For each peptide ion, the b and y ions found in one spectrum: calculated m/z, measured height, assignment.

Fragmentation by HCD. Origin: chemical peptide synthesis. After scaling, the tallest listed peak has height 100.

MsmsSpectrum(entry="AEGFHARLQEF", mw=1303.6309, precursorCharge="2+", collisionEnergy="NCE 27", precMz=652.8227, msms={166.086: (27, "y1"), 201.087: (24, "b2"), 258.108: (33, "b3"), 295.129: (5, "y2"), 405.177: (9, "b4"), 441.733: (6, "b8++"), 450.738: (47, "y7++"), 505.762: (56, "b9++"), 524.272: (13, "y8++"), 542.236: (19, "b5"), 552.783: (61, "y9++"), 570.283: (100, "b10++"), 617.304: (29, "y10++"), 692.373: (25, "y5"), 763.410: (73, "y6"), 769.374: (12, "b7"), 882.458: (15, "b8"), 900.469: (74, "y7"), 1010.517: (19, "b9"), 1047.537: (11, "y8"), 1104.558: (33, "y9")})

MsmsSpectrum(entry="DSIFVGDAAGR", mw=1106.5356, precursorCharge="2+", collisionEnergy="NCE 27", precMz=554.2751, msms={175.119: (3, "y1"), 203.066: (6, "b2"), 232.140: (3, "y2"), 303.178: (3, "y3"), 316.150: (27, "b3"), 374.215: (12, "y4"), 396.704: (3, "y8++"), 453.246: (3, "y9++"), 463.219: (18, "b4"), 489.242: (6, "y5"), 546.263: (100, "y6"), 562.287: (3, "b5"), 645.331: (69, "y7"), 792.400: (86, "y8"), 905.484: (4, "y9")})

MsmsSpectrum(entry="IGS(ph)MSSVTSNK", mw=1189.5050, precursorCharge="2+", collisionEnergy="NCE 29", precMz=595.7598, msms={147.113: (26, "y1"), 171.113: (27, "b2"), 261.156: (8, "y2"), 338.111: (19, "b3"), 348.188: (28, "y3"), 449.235: (42, "y4"), 548.304: (19, "y5"), 635.336: (45, "y6"), 722.368: (100, "y7"), 853.408: (32, "y8"), 1020.407: (15, "y9"), 1077.428: (47, "y10")})

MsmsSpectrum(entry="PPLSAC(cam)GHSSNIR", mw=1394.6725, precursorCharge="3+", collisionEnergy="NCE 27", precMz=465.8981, msms={175.119: (4, "y1"), 195.113: (2, "b2"), 357.188: (7, "y6++"), 385.699: (3, "y7++"), 410.692: (11, "b8++"), 454.208: (4, "b9++"), 489.278: (9, "y4"), 501.233: (6, "y9++"), 544.749: (46, "y10++"), 554.746: (3, "b11++"), 576.310: (28, "y5"), 601.291: (28, "y11++"), 611.288: (1, "b12++"), 649.817: (100, "y12++"), 683.318: (4, "b7"), 713.369: (4, "y6"), 770.390: (7, "y7"), 930.421: (4, "y8"), 1001.458: (3, "y9"), 1088.490: (7, "y10")})